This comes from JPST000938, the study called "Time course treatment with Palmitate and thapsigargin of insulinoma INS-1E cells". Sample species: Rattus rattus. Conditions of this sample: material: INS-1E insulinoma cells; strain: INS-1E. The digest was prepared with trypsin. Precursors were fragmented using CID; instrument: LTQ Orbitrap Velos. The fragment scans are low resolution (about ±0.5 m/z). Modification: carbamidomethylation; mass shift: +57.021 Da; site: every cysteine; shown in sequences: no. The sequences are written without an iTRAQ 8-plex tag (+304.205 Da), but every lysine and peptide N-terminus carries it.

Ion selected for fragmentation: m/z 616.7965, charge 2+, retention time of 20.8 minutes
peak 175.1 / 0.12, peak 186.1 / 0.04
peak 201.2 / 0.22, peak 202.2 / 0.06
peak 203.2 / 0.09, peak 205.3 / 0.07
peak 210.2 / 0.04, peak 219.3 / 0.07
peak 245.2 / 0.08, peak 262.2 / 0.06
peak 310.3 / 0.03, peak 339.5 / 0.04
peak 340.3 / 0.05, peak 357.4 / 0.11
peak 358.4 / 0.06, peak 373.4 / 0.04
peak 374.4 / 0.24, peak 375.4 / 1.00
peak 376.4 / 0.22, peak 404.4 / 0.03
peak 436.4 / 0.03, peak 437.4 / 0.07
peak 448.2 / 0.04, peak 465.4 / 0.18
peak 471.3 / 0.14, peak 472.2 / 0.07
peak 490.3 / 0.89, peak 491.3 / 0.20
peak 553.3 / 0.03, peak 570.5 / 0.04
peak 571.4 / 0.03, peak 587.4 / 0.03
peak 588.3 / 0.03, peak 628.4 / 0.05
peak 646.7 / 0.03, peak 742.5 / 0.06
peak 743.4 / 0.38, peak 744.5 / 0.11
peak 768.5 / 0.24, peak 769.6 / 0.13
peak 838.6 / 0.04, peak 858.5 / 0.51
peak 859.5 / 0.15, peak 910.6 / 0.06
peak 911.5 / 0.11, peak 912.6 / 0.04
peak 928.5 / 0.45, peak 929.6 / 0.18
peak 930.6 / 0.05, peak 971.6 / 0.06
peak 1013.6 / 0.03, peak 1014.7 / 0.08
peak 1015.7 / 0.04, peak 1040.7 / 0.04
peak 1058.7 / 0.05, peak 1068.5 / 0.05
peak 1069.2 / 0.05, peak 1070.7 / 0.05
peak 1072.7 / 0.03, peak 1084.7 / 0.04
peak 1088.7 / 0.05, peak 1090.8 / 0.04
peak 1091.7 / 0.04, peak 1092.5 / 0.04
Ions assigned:
y1: 175.1
y2: 262.2
y3: 375.4
y4: 490.3
y6: 768.5
b1: 465.4
b2: 628.4
b3: 743.4
b4: 858.5
b5: 971.6
b6: 1058.7
y2-NH3: 245.2
y3-H2O: 357.4
y5-H2O: 587.4
a1: 437.4
y3 iso1: 376.4
y4 iso1: 491.3
b3 iso1: 744.5
y6 iso1: 769.6
b4 iso1: 859.5
Possible identities:
1. CYDDLSR (0.99)
Modifications: only the fixed ones | Matched intensity: 60% | Cleavages seen: 6 of 6 | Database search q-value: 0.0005 | Measured neutral mass: 1231.578 Da | Order not fixed by the main ion series: none